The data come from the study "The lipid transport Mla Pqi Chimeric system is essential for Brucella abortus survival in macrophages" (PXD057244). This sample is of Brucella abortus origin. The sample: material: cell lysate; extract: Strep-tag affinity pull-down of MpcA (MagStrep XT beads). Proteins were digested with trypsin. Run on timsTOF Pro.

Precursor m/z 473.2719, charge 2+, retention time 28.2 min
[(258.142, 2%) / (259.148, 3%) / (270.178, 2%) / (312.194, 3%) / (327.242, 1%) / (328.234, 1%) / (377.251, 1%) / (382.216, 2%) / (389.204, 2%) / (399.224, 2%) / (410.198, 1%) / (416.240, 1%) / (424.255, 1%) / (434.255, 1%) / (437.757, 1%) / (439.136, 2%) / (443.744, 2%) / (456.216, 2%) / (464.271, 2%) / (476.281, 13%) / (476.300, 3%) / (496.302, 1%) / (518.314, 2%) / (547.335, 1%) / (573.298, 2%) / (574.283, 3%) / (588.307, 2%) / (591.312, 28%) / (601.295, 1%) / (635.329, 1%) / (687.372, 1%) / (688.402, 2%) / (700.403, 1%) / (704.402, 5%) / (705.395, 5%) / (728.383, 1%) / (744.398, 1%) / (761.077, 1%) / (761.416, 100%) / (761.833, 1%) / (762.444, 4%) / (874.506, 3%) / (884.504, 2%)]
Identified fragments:
476.281  y4
591.312  y5 +D
704.402  y6 +I
761.416  y7 +G
874.506  y8 +I
437.757  y8^2
573.298  y5-H2O
574.283  y5-NH3
687.372  y6-NH3
744.398  y7-NH3
464.271  p-H2O^2
399.224  int. IGID
Assignment: AIGIDTSLR [near certain]
Mods: none; Formula: C40H72N12O14; Monoisotopic mass: 944.5291 Da; Bonds covered: 5 of 8; Neutral mass: 944.529 Da